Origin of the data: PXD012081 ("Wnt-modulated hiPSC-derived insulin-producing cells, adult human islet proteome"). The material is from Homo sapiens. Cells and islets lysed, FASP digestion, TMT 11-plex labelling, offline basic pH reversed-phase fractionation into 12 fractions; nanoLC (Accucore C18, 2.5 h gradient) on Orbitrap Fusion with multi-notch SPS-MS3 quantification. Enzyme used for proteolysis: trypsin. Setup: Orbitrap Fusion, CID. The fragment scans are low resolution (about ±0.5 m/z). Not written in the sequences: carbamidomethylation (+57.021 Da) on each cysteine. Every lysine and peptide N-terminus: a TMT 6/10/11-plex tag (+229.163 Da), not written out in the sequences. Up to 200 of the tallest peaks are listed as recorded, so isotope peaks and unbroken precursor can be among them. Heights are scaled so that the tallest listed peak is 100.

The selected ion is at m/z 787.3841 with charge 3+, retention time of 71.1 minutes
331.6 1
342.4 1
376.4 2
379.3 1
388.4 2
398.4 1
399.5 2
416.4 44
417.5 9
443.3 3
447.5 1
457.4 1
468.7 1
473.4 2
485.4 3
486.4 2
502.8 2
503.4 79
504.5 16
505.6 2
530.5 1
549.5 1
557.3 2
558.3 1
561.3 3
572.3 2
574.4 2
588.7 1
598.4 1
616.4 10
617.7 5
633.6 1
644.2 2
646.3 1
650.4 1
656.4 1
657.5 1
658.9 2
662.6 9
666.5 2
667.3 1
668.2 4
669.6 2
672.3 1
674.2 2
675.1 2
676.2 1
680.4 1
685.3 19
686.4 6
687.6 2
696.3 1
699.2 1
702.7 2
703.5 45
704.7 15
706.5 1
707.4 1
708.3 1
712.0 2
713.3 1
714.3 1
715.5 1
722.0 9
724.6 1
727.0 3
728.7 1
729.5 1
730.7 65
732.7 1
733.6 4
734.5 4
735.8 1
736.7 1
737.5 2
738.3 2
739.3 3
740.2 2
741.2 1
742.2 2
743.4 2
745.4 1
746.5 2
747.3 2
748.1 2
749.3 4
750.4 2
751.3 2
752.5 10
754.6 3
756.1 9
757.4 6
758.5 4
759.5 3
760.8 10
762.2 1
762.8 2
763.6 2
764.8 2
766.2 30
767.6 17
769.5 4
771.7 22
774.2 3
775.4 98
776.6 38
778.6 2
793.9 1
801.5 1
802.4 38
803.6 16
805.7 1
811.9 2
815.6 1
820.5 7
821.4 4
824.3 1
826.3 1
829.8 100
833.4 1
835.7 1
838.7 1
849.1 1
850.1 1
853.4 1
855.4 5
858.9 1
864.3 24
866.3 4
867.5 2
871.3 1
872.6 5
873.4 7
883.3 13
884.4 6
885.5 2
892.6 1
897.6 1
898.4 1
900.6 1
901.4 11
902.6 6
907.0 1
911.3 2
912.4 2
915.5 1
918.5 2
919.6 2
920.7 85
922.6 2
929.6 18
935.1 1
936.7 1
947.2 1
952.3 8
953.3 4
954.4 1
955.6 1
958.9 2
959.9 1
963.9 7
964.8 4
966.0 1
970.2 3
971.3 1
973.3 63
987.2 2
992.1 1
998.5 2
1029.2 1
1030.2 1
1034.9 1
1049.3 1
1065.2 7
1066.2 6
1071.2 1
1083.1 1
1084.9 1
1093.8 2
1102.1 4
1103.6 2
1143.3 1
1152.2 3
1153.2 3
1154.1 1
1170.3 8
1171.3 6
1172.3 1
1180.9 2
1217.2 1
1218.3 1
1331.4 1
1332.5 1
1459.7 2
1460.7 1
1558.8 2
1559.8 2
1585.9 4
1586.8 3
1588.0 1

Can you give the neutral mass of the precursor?
Neutral mass = 3 × (m/z − 1.00728) = 2359.130 Da.

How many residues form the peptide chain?
It has 20 residues.

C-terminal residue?
Arginine (R).

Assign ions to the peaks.
y4 = 416.4, y5 = 503.4, y6 = 616.4, y7 = 703.5, y8 = 802.4, y9 = 901.4, y15 = 1585.9, b3 = 561.3, b4 = 662.6, b5 = 775.4, b6 = 872.6, b10^2 = 666.5, b11^2 = 730.7, b13^2 = 829.8, b15^2 = 929.6, b16^2 = 973.3, b19^2 = 1093.8, y7-H2O = 685.3, b14-H2O^2 = 864.3, b15-H2O^2 = 920.7, y4 isotope = 417.5, y5 isotope = 504.5, y15 isotope = 1586.8

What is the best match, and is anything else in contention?
* CGNTIPDDDNQVVSLSPGSR: 99%